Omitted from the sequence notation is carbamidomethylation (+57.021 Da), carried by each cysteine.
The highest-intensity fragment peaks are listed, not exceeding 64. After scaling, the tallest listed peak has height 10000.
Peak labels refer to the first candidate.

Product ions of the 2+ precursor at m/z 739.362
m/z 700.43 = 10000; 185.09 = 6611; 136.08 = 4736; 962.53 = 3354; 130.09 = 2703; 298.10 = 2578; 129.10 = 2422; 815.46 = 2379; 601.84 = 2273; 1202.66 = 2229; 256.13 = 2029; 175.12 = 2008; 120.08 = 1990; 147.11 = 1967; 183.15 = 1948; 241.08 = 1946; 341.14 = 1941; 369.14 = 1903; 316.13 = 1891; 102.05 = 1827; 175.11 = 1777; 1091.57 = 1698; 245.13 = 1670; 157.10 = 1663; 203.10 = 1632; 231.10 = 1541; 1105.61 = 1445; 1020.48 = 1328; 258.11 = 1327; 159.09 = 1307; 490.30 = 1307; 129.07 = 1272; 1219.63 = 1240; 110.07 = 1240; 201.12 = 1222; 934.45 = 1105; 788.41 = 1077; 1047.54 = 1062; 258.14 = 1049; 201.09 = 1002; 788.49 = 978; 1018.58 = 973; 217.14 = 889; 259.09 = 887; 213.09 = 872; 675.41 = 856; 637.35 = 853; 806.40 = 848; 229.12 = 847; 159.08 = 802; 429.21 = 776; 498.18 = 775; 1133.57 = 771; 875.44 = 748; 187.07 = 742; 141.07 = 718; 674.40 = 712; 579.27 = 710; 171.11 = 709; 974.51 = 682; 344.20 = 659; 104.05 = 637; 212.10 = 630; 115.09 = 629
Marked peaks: 175.12 y1, 490.30 y4, 700.43 y6, 815.46 y7, 962.53 y8, 1091.57 y9, 1219.63 y11, 259.09 b2, 241.08 b2-H2O, 298.10 b3-H2O, 369.14 b4-H2O, 498.18 b5-H2O, 102.05 a1, 231.10 a2, 258.11 internal EGA, 120.08 immonium F
Candidate peptides: {"EEGAEFDPITLTR": "secure"}
Chemical formula: C64H100N16O24
Bond coverage: 7 of 12
Observed mass: 1476.709 Da

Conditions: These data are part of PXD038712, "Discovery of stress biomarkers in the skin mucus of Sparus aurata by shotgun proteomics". The material is from Sparus aurata. The proteins had been digested by trypsin. The mass spectrometer used for acquisition was Q Exactive.